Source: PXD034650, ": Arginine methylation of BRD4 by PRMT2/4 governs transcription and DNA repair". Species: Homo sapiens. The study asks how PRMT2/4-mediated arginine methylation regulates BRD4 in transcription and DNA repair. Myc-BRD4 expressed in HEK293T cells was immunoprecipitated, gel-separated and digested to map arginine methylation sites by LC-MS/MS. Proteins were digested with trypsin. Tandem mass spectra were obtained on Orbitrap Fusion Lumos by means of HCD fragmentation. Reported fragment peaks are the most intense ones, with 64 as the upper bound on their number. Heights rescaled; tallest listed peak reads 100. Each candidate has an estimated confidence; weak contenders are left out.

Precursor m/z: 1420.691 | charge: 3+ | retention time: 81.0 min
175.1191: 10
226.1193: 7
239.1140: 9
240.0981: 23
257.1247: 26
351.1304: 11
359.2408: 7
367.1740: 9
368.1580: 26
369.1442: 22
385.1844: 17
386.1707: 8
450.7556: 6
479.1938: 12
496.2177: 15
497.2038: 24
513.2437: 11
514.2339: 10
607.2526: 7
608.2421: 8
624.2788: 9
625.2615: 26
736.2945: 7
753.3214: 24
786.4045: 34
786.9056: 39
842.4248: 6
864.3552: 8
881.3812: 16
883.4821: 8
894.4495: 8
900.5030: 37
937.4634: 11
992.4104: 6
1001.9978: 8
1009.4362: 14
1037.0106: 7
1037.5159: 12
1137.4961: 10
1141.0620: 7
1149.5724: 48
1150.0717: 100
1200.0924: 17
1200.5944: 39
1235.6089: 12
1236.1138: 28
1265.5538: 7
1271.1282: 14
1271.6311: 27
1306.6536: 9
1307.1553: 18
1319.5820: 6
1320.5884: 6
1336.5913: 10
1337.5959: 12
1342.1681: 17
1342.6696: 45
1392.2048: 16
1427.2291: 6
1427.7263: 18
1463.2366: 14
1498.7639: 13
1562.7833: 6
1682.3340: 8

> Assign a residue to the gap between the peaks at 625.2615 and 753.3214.
The gap comes to 128.0599. The residue that fits is glutamine (Q), residue mass 128.0586.

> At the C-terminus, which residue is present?
Arginine, written R.

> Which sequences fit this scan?
(-17.03)-QEQQQQQQQQAAAVAAAATPQAQSSQPQSMLDQQRELAR
Confidence in the match: confident, 98%
Lower-ranked matches: n/a

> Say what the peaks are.
  175.1191 y1
  359.2408 y3
  900.5030 y7
  450.7556 y7++
  786.4045 y13++
  937.4634 y16++
  1037.0106 y18++
  1149.5724 y20++
  1200.0924 y21++
  1235.6089 y22++
  1271.1282 y23++
  1306.6536 y24++
  1342.1681 y25++
  1427.2291 y27++
  369.1442 b3
  497.2038 b4
  625.2615 b5
  753.3214 b6
  881.3812 b7
  1009.4362 b8
  1137.4961 b9
  1265.5538 b10
  1336.5913 b11
  883.4821 y7-NH3
  1141.0620 y20-NH3++
  351.1304 b3-H2O
  479.1938 b4-H2O
  607.2526 b5-H2O
  608.2421 b5-NH3
  736.2945 b6-NH3
  864.3552 b7-NH3
  992.4104 b8-NH3
  1319.5820 b11-NH3
  226.1193 internal PQ
  257.1247 internal QQ
  368.1580 internal EQQ-H2O
  385.1844 internal QQQ
  386.1707 internal EQQ
  513.2437 internal QQQQ
  786.9056 y13++ 13C
  1037.5159 y18++ 13C
  1150.0717 y20++ 13C
  1200.5944 y21++ 13C
  1236.1138 y22++ 13C
  1271.6311 y23++ 13C
  1307.1553 y24++ 13C
  1320.5884 b11-NH3 13C
  1337.5959 b11 13C
  1342.6696 y25++ 13C
  1427.7263 y27++ 13C

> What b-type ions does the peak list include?
b3, b4, b5, b6, b7, b8, b9, b10 and b11.

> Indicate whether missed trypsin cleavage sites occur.
Yes, 1: after R35.

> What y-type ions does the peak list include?
y1, y3, y7, y13, y16, y18, y20, y21, y22, y23, y24, y25 and y27.

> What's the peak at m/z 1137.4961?
Assignment for m/z 1137.4961: b9, i.e. the first 9 residues (QEQQQQQQQ), charge 1+.